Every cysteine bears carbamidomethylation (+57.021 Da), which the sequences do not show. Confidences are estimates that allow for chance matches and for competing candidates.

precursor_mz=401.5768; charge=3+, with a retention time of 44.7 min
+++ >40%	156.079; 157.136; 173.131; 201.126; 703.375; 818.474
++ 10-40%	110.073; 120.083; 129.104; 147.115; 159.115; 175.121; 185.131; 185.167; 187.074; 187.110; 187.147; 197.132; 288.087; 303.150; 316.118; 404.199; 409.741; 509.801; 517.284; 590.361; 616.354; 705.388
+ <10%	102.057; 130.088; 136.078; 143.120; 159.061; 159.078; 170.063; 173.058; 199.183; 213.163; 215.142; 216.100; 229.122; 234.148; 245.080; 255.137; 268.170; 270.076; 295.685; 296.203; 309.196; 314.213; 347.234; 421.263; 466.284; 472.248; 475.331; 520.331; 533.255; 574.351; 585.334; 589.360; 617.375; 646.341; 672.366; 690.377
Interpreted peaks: 147.12 -> y(1), 234.15 -> y(2), 347.23 -> y(3), 475.33 -> y(4), 590.36 -> y(5), 295.69 -> y(5)^2, 705.39 -> y(6), 818.47 -> y(7), 409.74 -> y(7)^2, 466.28 -> y(8)^2, 509.80 -> y(9)^2, 185.13 -> b(2), 129.10 -> y(1)-H2O, 130.09 -> y(1)-NH3, 157.14 -> a(2), 296.20 -> internal-LSL-H2O, 314.21 -> internal-LSL, 472.25 -> internal-LDDK
Putative peptide: ALSLLDDKLSK, probability 99%
Mods: none | Elemental formula: C53H95N13O18 | From protein: Quaternary amine transport ATP-binding protein (opuAA, A0A1D2KA31) | Protein's organism: Brochothrix thermosphacta | Precursor neutral mass: 1201.709 Da | Order not shown by the fragments: A1-L2

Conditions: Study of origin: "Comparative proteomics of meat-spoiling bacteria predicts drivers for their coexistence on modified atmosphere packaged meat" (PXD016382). The sample: material: bacterial cells; medium: meat simulation medium; time: exponential growth phase. Digestion was done with trypsin. Run on Q Exactive HF-X, fragmented with HCD.